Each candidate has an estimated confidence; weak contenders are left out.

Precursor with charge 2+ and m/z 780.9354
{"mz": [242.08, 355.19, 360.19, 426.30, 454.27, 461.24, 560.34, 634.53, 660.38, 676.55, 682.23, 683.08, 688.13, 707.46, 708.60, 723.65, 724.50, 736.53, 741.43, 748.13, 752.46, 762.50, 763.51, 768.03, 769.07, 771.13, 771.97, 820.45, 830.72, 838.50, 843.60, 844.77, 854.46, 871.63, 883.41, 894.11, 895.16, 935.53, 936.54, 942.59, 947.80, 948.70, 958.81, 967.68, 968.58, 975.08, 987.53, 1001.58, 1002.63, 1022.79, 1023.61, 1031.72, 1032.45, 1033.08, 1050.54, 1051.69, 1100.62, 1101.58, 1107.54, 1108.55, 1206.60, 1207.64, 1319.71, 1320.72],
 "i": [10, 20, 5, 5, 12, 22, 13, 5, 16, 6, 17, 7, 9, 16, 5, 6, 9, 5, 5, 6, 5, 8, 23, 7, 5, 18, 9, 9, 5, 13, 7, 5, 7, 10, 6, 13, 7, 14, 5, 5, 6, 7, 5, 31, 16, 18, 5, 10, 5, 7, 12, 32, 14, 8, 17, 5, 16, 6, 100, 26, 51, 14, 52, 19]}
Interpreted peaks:
360.19	y3
461.24	y4
560.34	y5
707.46	y6
820.45	y7
935.53	y8
1050.54	y9
1107.54	y10
1206.60	y11
1319.71	y12
660.38	y12++
724.50	y13++
242.08	b2
355.19	b3
454.27	b4
741.43	b7
854.46	b8
1001.58	b9
1100.62	b10
1032.45	y9-H2O
426.30	a4
708.60	y6 M+1
936.54	y8 M+1
1002.63	b9 M+1
1051.69	y9 M+1
1101.58	b10 M+1
1108.55	y10 M+1
1207.64	y11 M+1
1320.72	y12 M+1
Rank 1: LQLVGDDLFVTNVK
Confidence: 0.99
Formula: C71H117N17O22 | Theoretical neutral mass: 1559.8559 Da | Precursor mass error: +0.2 ppm | Matched intensity: 59% | Bonds covered: 11 of 13 | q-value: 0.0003 | Measured neutral mass: 1559.856 Da

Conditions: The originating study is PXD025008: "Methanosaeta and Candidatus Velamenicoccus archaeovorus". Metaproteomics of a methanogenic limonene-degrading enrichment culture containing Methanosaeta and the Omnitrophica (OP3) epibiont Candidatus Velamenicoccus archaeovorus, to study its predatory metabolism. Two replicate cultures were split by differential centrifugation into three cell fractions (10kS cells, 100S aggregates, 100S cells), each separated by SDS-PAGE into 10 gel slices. Digestion was done with trypsin. The instrument was LTQ Orbitrap Velos, and the fragmentation method was CID. Low-resolution MS/MS; allow 0.5 m/z on fragment masses.